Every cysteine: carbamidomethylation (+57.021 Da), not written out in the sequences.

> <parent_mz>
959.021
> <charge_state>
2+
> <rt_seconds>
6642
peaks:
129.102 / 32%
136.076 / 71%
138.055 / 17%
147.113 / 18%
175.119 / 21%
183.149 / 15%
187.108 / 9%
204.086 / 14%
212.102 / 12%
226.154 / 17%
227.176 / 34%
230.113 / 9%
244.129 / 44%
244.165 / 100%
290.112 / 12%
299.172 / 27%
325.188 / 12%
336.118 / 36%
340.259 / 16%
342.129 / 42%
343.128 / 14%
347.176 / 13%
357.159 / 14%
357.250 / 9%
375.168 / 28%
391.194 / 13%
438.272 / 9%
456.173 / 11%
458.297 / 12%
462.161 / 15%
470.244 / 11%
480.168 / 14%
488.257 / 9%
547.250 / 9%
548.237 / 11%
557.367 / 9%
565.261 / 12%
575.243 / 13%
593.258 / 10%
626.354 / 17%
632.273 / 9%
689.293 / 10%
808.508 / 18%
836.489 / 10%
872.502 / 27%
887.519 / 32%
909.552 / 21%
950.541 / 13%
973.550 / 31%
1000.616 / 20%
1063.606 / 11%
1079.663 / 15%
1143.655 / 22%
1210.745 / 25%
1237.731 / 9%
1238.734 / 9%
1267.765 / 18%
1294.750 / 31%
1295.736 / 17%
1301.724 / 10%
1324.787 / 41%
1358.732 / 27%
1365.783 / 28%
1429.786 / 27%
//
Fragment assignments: 147.113 (y1+), 244.165 (y2+), 357.250 (y3+), 458.297 (y4+), 557.367 (y5+), 887.519 (y8+), 1000.616 (y9+), 1210.745 (y11+), 1267.765 (y12+), 1324.787 (y13+), 480.168 (b5+), 593.258 (b6+), 129.102 (y1-H2O+), 226.154 (y2-H2O+), 290.112 (b3-H2O+), 462.161 (b5-H2O+), 575.243 (b6-H2O+), 632.273 (b7-H2O+), 689.293 (b8-H2O+), 565.261 (a6+), 212.102 (int(GGP)), 325.188 (int(LGGP)), 336.118 (int(YGD)), 136.076 (Y immonium)
Assignment: GSYGDLGGPIITTQVTIPK (0.90)
Mods: none
Theoretical neutral mass: 1916.0255 Da
Explained intensity: 43%
Observed mass: 1916.027 Da
Stretches of unproven order: G1-D5, P9-I10, T12-Q14

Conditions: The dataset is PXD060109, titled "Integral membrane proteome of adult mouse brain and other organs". The specimen is from Mus musculus. The digest was prepared with trypsin.